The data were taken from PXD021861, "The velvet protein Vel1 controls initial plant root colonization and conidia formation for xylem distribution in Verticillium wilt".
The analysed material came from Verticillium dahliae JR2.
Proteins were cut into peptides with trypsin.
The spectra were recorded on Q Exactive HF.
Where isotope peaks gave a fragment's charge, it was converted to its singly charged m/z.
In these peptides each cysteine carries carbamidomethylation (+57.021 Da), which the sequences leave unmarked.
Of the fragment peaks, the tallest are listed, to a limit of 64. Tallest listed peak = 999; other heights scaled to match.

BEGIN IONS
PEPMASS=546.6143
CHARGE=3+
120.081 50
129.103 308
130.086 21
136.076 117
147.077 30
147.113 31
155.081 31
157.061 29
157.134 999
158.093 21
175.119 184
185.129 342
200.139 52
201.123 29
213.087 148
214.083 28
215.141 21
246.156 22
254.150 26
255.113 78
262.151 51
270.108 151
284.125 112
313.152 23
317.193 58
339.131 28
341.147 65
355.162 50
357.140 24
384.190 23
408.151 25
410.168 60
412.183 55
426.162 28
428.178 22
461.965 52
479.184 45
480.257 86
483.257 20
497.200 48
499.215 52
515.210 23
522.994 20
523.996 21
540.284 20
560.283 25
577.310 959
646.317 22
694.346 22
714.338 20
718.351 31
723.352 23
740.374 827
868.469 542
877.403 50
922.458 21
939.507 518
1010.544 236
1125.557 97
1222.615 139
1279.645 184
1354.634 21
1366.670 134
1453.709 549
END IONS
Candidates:
#1 ALSSGPDAAKYPYAAR (confidence 0.99)
Modifications: none; Formula: C73H112N20O23; Calculated mass: 1636.8209 Da; Precursor mass error: +0.1 ppm; From protein: Elongation factor 1-beta (BJF96_g4821, A0A2J8CWZ0); Residues: 40-55; Neutral mass: 1636.821 Da; Order not shown by the fragments: A1-L2, P6-D7
Explained peaks: 175.119: y1, 246.156: y2, 317.193: y3, 480.257: y4, 577.310: y5, 740.374: y6, 868.469: y7, 939.507: y8, 1010.544: y9, 1222.615: y11, 1279.645: y12, 1366.670: y13, 1453.709: y14, 185.129: b2, 158.093: y1-NH3, 560.283: y5-NH3, 723.352: y6-NH3, 718.351: y14-H2O++, 254.150: b3-H2O, 157.134: a2, 155.081: internal GP, 200.139: internal AK, 201.123: internal LS, 213.087: internal PD, 270.108: internal GPD, 284.125: internal PDA, 341.147: internal GPDA, 355.162: internal PDAA, 357.140: internal SGPD, 483.257: internal PDAAK, 646.317: internal PDAAKY, 136.076: Imm-Y